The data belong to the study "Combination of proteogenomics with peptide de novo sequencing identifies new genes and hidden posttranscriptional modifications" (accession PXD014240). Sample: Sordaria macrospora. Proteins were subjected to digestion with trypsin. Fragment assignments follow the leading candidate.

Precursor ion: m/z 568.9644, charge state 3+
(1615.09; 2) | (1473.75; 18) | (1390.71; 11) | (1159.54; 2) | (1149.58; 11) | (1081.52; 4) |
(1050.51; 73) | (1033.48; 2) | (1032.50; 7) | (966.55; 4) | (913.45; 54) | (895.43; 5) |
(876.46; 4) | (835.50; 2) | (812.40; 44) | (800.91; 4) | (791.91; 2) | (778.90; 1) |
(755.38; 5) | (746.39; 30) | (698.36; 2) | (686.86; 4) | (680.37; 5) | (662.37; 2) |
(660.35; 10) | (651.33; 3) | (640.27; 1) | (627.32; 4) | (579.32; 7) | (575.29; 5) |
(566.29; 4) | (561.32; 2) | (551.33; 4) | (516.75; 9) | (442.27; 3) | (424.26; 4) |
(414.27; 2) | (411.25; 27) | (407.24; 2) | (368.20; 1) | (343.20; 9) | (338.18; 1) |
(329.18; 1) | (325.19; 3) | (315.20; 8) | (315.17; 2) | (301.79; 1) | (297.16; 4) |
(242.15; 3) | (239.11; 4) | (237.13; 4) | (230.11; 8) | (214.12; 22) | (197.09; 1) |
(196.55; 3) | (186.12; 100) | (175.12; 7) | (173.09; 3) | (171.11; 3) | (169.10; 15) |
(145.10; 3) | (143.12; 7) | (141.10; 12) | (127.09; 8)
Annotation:
- y1 +R, 175.12
- y3 +HV, 411.25
- y5 +TD, 627.32
- y6 +A, 698.36
- y7 +G, 755.38
- y8 +G, 812.40
- y9 +T, 913.45
- y10 +H, 1050.51
- y11 +V, 1149.58
- y11^2+, 575.29
- y13^2+ +GL, 660.35
- y14 +A, 1390.71
- y15^2+ +T, 746.39
- b2 +NV, 214.12
- b3 +T, 315.17
- y9-18, 895.43
- y10-18, 1032.50
- y10-17, 1033.48
- y10-18^2+, 516.75
- y11-18^2+, 566.29
- y13-18^2+, 651.33
- y14-18^2+, 686.86
- y15-18, 1473.75
- b2-17, 197.09
- b3-18, 297.16
- b4-18, 368.20
- b9-17, 876.46
- a2, 186.12
- int(GL-28), 143.12
- int(TA-28), 145.10
- int(GL), 171.11
- int(TA), 173.09
- int(TAG), 230.11
- int(VH), 237.13
- int(HT), 239.11
- int(AGL), 242.15
- int(VTAG), 329.18
- int(VHT), 338.18
- int(TAGL), 343.20
- int(GLVH), 407.24
Match: NVTAGLVHTGGATDHVR
Confidence: near certain
Calculated monoisotopic mass: 1703.8703 Da
Backbone bonds with an ion: 12 of 16
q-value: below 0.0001
Protein: Uncharacterized protein (SMACR_09166, A0A8S8ZWZ9)
Position in protein: 511-527
Organism: Sordaria macrospora
Measured neutral mass: 1703.871 Da
Residues whose order the peaks leave open: N1-V2, G5-L6, T13-D14, H15-V16